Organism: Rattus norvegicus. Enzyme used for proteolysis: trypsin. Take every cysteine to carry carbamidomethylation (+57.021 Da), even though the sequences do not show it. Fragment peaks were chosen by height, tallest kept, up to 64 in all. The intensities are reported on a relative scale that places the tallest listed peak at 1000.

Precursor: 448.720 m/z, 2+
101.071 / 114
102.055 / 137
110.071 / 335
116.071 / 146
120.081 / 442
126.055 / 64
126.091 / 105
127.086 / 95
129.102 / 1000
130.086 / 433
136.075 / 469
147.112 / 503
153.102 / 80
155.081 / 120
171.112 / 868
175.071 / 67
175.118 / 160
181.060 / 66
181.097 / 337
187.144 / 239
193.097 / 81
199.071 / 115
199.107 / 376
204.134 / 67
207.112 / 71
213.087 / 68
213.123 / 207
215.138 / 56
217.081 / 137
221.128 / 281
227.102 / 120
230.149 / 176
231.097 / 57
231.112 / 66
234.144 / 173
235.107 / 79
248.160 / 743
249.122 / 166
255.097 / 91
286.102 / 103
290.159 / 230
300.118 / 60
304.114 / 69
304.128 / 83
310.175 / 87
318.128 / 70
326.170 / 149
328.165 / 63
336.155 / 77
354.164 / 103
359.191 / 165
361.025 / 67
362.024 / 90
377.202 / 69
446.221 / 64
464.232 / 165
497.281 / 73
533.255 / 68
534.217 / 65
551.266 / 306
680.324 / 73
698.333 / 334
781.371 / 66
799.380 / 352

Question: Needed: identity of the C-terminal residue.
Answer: Lysine (K).

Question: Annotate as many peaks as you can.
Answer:
mz,ion
147.112,y1 +K
248.160,y2 +T
377.202,y3 +E
464.232,y4 +S
551.266,y5 +S
698.333,y6 +F
799.380,y7 +T
199.107,b2 +PT
129.102,y1-H2O
130.086,y1-NH3
230.149,y2-H2O
359.191,y3-H2O
446.221,y4-H2O
533.255,y5-H2O
680.324,y6-H2O
781.371,y7-H2O
181.097,b2-H2O
328.165,b3-H2O
171.112,a2
175.071,int(SS)
199.071,int(SE-H2O)
207.112,int(FS-CO)
213.087,int(ET-H2O)
217.081,int(SE)
221.128,int(TF-CO)
231.097,int(ET)
231.112,int(TF-H2O)
235.107,int(FS)
249.122,int(TF)
286.102,int(SSE-H2O)
300.118,int(SET-H2O)
304.114,int(SSE)
318.128,int(SET)
336.155,int(TFS)
102.055,immonium E
120.081,immonium F

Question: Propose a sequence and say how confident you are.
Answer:
* PTFSSETK (prob. 99%)